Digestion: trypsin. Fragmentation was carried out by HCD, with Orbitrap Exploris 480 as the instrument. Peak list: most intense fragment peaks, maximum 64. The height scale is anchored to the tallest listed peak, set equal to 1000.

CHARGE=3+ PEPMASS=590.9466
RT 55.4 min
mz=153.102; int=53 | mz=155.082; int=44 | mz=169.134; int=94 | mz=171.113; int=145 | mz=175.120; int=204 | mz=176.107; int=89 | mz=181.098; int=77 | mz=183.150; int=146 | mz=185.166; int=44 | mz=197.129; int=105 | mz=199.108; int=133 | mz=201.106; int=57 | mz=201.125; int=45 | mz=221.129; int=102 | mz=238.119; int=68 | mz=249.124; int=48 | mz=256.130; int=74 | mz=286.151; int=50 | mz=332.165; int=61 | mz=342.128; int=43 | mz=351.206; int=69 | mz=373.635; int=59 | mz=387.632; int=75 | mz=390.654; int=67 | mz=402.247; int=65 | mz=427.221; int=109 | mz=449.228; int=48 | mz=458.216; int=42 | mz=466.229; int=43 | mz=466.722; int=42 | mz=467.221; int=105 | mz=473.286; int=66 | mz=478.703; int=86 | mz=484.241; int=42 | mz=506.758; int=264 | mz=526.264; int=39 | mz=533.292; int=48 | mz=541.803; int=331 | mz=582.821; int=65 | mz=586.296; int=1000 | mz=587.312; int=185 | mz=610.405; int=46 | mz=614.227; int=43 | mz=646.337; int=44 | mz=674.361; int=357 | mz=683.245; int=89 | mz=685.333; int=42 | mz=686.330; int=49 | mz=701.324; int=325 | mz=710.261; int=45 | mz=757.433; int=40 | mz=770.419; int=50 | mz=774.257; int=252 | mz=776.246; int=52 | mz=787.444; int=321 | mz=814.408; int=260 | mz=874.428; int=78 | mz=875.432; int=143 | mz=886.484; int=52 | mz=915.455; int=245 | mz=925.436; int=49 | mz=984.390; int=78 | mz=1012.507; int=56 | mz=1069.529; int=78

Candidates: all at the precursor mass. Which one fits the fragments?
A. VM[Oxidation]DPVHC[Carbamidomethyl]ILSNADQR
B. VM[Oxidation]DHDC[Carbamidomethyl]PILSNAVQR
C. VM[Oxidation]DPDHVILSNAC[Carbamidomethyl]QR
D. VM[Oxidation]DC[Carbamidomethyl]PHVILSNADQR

Chosen: B (VM[Oxidation]DHDC[Carbamidomethyl]PILSNAVQR). In terms of matched b and y ions, the counts are 1 for A, 9 for B, 1 for C and 1 for D.

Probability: 99%
Assignments: y1 = 175.120, y3 = 402.247, y4 = 473.286, y6 = 674.361, y7 = 787.444, b5 = 614.227, b6 = 774.257, b6(2+) = 387.632, b8 = 984.390, y2-NH3 = 286.151, y7-NH3 = 770.419, b6-CH4SO = 710.261